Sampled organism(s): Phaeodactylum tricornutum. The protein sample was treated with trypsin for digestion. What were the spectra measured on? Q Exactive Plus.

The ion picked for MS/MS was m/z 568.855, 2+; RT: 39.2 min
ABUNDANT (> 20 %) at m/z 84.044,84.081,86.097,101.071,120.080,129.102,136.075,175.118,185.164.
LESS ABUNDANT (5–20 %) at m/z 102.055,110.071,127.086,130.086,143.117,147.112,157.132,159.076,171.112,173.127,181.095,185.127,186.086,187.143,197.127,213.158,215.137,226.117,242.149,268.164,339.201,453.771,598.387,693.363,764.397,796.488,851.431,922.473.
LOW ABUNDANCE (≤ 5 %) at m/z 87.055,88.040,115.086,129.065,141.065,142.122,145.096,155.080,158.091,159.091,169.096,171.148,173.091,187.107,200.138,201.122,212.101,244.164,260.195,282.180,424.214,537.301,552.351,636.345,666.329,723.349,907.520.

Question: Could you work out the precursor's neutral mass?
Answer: (m/z − 1.00728) × 2 = 1135.695 Da.

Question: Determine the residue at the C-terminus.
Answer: Lysine (K).

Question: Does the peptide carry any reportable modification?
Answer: Nope.

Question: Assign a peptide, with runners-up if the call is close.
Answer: VLQPTPQILK, high, 99%

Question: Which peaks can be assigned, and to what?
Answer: imm Q-NH3 = 84.044, imm K-NH3 = 84.081, imm L/I = 86.097, imm Q = 101.071, y1-H2O = 129.102, y1-NH3 = 130.086, y1 = 147.112, a2 = 185.164, b2 = 213.158, y2 = 260.195, int(LQP) = 339.201, int(QPTP) = 424.214, y8-H2O 2+ = 453.771, int(PTPQI) = 537.301, y5 = 598.387, y7 = 796.488, y8-NH3 = 907.520

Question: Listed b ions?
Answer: b2.